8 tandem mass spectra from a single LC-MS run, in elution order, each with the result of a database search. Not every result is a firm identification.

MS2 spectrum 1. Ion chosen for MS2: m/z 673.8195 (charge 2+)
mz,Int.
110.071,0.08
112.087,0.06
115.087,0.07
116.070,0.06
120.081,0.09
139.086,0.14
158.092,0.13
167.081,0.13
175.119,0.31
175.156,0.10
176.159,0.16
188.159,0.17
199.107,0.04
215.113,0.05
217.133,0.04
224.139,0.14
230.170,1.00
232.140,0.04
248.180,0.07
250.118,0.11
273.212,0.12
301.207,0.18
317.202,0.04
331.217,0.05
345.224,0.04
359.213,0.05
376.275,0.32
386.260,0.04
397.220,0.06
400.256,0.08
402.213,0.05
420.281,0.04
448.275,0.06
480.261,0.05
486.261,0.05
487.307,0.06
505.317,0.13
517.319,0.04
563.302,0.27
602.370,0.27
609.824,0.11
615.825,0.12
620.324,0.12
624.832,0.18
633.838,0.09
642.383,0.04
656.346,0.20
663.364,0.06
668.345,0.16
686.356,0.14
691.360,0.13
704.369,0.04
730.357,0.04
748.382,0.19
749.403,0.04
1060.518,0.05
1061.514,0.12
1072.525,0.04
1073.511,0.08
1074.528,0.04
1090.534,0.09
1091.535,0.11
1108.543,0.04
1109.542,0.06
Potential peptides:
1) [+229.1629]-AFDGAGSS[+79.9663]LGR (prob. 0.65)
2) [+229.1629]-AFDGAGS[+79.9663]SLGR (prob. 0.35)
Measured neutral mass: 1345.624 Da
Fragment matches (top candidate): cleaved tag at 230.17 | y1 at 175.12 | b3 at 563.30 | b6 at 748.38 | b1 at 301.21 | parent-H3PO4 2+ at 624.83 | y8-H3PO4 at 686.36 | y1-NH3 at 158.09 | b5 at 691.36 | a1 at 273.21 | b4 at 620.32 | immonium F at 120.08 | b2 at 448.28 | a5 at 663.36 | immonium R-NH3 at 112.09 | y2-NH3 at 215.11 | y3 at 345.22 | a2 at 420.28 | y2 at 232.14

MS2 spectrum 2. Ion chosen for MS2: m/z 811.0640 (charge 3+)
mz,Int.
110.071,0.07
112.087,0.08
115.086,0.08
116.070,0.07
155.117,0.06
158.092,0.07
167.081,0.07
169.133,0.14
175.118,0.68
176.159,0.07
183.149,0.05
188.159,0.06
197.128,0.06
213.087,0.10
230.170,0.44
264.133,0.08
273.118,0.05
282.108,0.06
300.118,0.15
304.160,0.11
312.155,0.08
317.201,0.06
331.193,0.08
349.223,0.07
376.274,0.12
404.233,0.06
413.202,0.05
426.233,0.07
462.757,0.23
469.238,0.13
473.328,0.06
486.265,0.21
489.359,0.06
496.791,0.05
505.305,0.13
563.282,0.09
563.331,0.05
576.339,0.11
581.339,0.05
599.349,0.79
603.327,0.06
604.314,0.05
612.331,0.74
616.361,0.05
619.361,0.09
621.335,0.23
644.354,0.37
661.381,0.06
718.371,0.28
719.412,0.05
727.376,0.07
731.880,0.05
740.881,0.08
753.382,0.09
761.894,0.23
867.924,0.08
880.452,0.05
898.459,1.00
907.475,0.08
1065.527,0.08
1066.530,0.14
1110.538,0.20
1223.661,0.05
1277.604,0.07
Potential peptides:
1) [+229.1629]-SSTRPPS[+79.9663]IADPDPSDLPVDR (prob. 0.90)
Monoisotopic mass: 2430.1631 Da | Mass error: +2.9 ppm | Measured neutral mass: 2430.170 Da
Fragment matches: y8 at 898.46 | y5 at 599.35 | b10-H3PO4 2+ at 612.33 | y1 at 175.12 | cleaved tag at 230.17 | b4-NH3 at 644.35 | b12-H3PO4 2+ at 718.37 | b7-H3PO4 2+ at 462.76 | y4 at 486.27 | y10 at 1110.54 | int(DPS) at 300.12 | int(PV-CO) at 169.13 | y4-NH3 at 469.24 | int(DP) at 213.09 | b4 2+ at 331.19 | immonium R-NH3 at 112.09 | b15-H3PO4 2+ at 867.92 | int(PVD) at 312.16 | y1-NH3 at 158.09 | b1 at 317.20 | int(PV) at 197.13 | b4 at 661.38 | int(DPS-H2O) at 282.11 | b2 at 404.23 | y8-H2O at 880.45 | int(PSDL) at 413.20 | b10-H3PO4 at 1223.66 | y2-NH3 at 273.12 | y5-H2O at 581.34

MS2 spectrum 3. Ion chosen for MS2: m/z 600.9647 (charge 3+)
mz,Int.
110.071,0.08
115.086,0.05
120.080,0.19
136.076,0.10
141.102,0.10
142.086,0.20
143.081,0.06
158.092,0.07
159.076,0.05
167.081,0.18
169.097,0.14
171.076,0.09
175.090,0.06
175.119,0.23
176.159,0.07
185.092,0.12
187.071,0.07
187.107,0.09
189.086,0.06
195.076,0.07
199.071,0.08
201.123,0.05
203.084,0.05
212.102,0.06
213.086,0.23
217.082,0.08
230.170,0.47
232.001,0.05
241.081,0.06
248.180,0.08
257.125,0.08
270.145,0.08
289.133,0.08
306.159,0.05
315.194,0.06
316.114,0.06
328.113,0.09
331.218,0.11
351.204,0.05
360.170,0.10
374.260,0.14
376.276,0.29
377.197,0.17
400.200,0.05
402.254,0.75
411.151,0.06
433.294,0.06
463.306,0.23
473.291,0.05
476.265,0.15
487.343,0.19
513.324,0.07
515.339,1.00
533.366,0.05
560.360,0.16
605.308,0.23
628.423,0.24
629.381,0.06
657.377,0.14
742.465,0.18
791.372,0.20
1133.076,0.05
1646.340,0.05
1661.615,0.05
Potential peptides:
1) [+229.1629]-TALINST[+79.9663]GEEVAMR (prob. 0.60)
2) [+229.1629]-TALINS[+79.9663]TGEEVAMR (prob. 0.40)
Measured neutral mass: 1799.872 Da
Fragment matches (top candidate): b3 at 515.34 | b2 at 402.25 | cleaved tag at 230.17 | b4 at 628.42 | y1 at 175.12 | y5 at 605.31 | y7 at 791.37 | a3 at 487.34 | b5 at 742.47 | y3 at 377.20 | y4 at 476.27 | a2 at 374.26 | b1 at 331.22 | y3-NH3 at 360.17 | y2-NH3 at 289.13 | int(GE) at 187.07 | y1-NH3 at 158.09 | int(AM-CO) at 175.09 | int(GEE) at 316.11 | int(AM) at 203.08 | int(GE-CO) at 159.08 | y2 at 306.16

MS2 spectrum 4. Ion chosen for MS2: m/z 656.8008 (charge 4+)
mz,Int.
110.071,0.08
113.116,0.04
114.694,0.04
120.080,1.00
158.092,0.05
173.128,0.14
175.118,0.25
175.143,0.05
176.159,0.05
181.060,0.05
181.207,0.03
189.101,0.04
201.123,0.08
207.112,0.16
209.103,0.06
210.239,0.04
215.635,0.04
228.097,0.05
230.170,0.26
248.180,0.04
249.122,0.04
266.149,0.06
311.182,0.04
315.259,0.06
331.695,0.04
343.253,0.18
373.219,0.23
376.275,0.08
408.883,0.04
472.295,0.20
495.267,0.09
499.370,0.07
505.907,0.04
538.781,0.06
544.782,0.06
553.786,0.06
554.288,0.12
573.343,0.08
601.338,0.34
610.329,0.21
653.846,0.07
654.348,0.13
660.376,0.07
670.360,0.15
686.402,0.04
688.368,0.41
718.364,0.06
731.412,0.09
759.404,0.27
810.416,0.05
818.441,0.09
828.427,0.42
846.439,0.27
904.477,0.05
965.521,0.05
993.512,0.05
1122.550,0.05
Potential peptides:
1) [+229.1629]-LEESASFESLS[+79.9663]PSSRPAS[+79.9663]PTR (prob. 0.50)
2) [+229.1629]-LEESASFESLSPS[+79.9663]SRPAS[+79.9663]PTR (prob. 0.15)
3) [+229.1629]-LEESASFESLSPSS[+79.9663]RPAS[+79.9663]PTR (prob. 0.15)
4) [+229.1629]-LEESASFES[+79.9663]LSPSSRPAS[+79.9663]PTR (prob. 0.15)
Measured neutral mass: 2623.174 Da
Fragment matches (top candidate): immonium F at 120.08 | b6-H2O at 828.43 | b4 at 688.37 | b3 at 601.34 | b5 at 759.40 | b6 at 846.44 | cleaved tag at 230.17 | y1 at 175.12 | y3 at 373.22 | y6-H3PO4 at 610.33 | b2 at 472.30 | b1 at 343.25 | b4-H2O at 670.36 | int(SL-CO) at 173.13 | a5 at 731.41 | a6 at 818.44 | int(SL) at 201.12 | a3 at 573.34 | a4 at 660.38 | a1 at 315.26 | b7 at 993.51 | y1-NH3 at 158.09 | b8 at 1122.55

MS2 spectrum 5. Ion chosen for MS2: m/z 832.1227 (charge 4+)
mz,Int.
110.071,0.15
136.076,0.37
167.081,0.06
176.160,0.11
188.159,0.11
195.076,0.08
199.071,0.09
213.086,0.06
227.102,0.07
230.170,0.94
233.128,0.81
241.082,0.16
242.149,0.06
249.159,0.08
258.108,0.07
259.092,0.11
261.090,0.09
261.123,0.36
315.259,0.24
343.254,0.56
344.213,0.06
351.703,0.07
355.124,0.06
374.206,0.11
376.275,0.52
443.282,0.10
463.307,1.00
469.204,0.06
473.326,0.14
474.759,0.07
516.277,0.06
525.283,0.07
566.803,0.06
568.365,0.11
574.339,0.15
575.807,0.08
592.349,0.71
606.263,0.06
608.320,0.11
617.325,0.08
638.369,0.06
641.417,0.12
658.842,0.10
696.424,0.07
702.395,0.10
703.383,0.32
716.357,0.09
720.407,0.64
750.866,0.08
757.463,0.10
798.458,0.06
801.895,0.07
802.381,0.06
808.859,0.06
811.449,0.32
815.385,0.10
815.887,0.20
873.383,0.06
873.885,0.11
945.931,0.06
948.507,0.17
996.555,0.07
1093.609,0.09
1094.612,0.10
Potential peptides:
1) [+229.1629]-LPQQDHT[+79.9663]TTTDS[+79.9663]EMEEPYLQESK[+229.1629] (prob. 0.25)
2) [+229.1629]-LPQQDHT[+79.9663]TTT[+79.9663]DSEMEEPYLQESK[+229.1629] (prob. 0.15)
3) [+229.1629]-LPQQDHTTT[+79.9663]TDS[+79.9663]EMEEPYLQESK[+229.1629] (prob. 0.15)
4) [+229.1629]-LPQQDHTT[+79.9663]TTDS[+79.9663]EMEEPYLQESK[+229.1629] (prob. 0.15)
Measured neutral mass: 3324.462 Da
Fragment matches (top candidate): y2 at 463.31 | cleaved tag at 230.17 | int(PY-CO) at 233.13 | y3 at 592.35 | y4 at 720.41 | b1 at 343.25 | y1 at 376.28 | immonium Y at 136.08 | int(PY) at 261.12 | b5 at 811.45 | y4-NH3 at 703.38 | a1 at 315.26 | b6 at 948.51 | int(EE-H2O) at 241.08 | immonium H at 110.07 | y3-H2O at 574.34 | b13-H3PO4 2+ 13C at 873.89 | b3 at 568.37 | int(PYL) at 374.21 | int(EE) at 259.09 | y7 13C at 1094.61 | y4-H2O at 702.40 | y7 at 1093.61 | int(EM) at 261.09 | b9-H3PO4 2+ at 617.33 | b6 2+ at 474.76 | int(EP) at 227.10 | y4-H2O 2+ at 351.70 | int(QE) at 258.11 | b4 at 696.42 | y6 at 996.56 | b7-H3PO4 2+ at 516.28 | b12-H3PO4 2+ at 808.86 | b13-H3PO4 2+ at 873.38 | int(PQQD) at 469.20 | b8-H3PO4 2+ at 566.80 | int(PQQDH) at 606.26 | int(LQ) at 242.15

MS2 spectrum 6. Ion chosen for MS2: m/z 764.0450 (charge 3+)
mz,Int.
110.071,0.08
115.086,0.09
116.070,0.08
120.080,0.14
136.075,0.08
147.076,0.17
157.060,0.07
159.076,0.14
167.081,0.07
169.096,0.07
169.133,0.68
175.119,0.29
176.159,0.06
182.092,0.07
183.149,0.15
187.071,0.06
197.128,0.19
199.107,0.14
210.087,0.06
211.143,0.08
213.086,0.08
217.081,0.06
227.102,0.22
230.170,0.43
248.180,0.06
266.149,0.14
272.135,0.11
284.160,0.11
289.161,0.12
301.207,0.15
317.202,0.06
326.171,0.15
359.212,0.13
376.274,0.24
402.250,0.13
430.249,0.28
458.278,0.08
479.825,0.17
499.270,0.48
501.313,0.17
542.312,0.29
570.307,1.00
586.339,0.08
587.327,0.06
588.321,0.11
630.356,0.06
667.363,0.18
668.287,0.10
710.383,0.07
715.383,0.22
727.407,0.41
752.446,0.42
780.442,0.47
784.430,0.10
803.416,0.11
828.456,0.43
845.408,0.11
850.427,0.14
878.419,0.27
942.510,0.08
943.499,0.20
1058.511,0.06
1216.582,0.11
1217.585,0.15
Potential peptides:
1) [+229.1629]-AES[+79.9663]APLPVSADDTPEVLNR (prob. 0.99)
Monoisotopic mass: 2289.1093 Da | Mass error: +1.7 ppm | Measured neutral mass: 2289.113 Da
Fragment matches: b4-H3PO4 at 570.31 | int(PV-CO) at 169.13 | b3-H3PO4 at 499.27 | b6-H3PO4 at 780.44 | cleaved tag at 230.17 | y7 at 828.46 | y6 at 727.41 | y1 at 175.12 | b2 at 430.25 | b6 at 878.42 | int(PE) at 227.10 | int(PV) at 197.13 | b5-H3PO4 at 667.36 | y4 at 501.31 | y11 13C at 1217.59 | int(PL-CO) at 183.15 | int(PEV) at 326.17 | b1 at 301.21 | a6 at 850.43 | int(PVS-H2O) at 266.15 | int(TP) at 199.11 | int(SA) at 159.08 | y3 at 402.25 | y2 at 289.16 | y15-NH3 2+ at 803.42 | int(PVS) at 284.16 | y11 at 1216.58 | y2-NH3 at 272.14 | b4 at 668.29 | int(PL) at 211.14 | int(AP) at 169.10 | y6-NH3 at 710.38 | y9 at 1058.51 | y5 at 630.36 | int(AD) at 187.07 | int(DT) at 217.08

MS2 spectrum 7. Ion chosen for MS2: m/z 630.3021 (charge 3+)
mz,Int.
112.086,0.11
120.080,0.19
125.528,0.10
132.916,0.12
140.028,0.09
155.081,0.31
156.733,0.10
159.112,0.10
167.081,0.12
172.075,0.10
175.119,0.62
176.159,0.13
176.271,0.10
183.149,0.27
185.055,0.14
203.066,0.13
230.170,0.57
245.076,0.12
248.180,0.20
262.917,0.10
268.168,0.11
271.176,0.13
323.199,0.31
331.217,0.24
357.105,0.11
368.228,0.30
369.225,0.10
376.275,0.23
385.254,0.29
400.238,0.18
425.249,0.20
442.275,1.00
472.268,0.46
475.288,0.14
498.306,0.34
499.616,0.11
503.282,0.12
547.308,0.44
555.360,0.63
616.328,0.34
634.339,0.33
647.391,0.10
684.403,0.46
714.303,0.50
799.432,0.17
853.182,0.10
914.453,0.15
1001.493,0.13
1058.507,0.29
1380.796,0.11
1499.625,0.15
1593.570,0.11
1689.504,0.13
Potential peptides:
1) [+229.1629]-TS[+79.9663]FSVGSDDELGPIR (prob. 0.95)
Monoisotopic mass: 1887.8818 Da | Mass error: +1.4 ppm | Measured neutral mass: 1887.884 Da
Fragment matches: y4 at 442.28 | y5 at 555.36 | y1 at 175.12 | cleaved tag at 230.17 | b4-H2O at 714.30 | y6 at 684.40 | b3-H3PO4 at 547.31 | b4-H3PO4 at 634.34 | int(GP) at 155.08 | y3-NH3 at 368.23 | y10 at 1058.51 | y3 at 385.25 | b1 at 331.22 | y4-NH3 at 425.25 | immonium F at 120.08 | b2-H3PO4 at 400.24 | y7 at 799.43 | y8 at 914.45 | int(SD-H2O) at 185.06 | y9 at 1001.49 | int(SD) at 203.07 | y2-NH3 at 271.18 | int(DE) at 245.08 | immonium R-NH3 at 112.09

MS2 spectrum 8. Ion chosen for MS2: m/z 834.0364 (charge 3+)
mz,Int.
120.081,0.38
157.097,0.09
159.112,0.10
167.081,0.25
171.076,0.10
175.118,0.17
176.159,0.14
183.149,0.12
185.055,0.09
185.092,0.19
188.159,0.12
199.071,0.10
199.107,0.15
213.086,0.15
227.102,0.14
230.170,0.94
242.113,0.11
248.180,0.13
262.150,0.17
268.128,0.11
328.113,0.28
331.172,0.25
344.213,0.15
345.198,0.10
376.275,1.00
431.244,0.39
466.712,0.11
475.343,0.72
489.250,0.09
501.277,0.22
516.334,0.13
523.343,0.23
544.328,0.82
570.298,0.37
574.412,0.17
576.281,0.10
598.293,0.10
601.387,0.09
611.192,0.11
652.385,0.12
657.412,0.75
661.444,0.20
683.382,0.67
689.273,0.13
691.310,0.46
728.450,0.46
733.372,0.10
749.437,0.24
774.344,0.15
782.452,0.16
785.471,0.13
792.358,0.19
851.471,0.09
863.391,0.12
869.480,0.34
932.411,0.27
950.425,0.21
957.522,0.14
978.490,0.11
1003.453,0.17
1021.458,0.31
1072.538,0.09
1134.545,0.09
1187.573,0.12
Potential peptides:
1) [+229.1629]-NSLLAGGDDDTM[+15.9949]SVIS[+79.9663]GIS[+79.9663]SR (prob. 0.75)
2) [+229.1629]-NSLLAGGDDDTM[+15.9949]S[+79.9663]VISGIS[+79.9663]SR (prob. 0.10)
Measured neutral mass: 2499.087 Da
Fragment matches (top candidate): cleaved tag at 230.17 | b3 at 544.33 | b4 at 657.41 | b5 at 728.45 | b2 at 431.24 | y3-H3PO4 at 331.17 | y5-H3PO4 at 501.28 | y1 at 175.12 | y2 at 262.15 | b1 at 344.21 | b8 at 957.52 | b6 at 785.47 | a3 at 516.33 | b10 at 1187.57 | b9 at 1072.54

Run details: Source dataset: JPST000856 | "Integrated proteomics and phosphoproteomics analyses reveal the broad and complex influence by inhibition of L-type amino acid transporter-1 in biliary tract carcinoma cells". The biological source of the sample is Homo sapiens. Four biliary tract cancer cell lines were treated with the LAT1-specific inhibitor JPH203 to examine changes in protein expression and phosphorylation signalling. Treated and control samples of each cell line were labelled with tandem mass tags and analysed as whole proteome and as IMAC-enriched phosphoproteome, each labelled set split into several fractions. The sample: strain: KKU-100; material: biliary tract cancer cells; extract: IMAC phosphopeptide enrichment. Protease for the digest: trypsin. Which instrument? Q Exactive.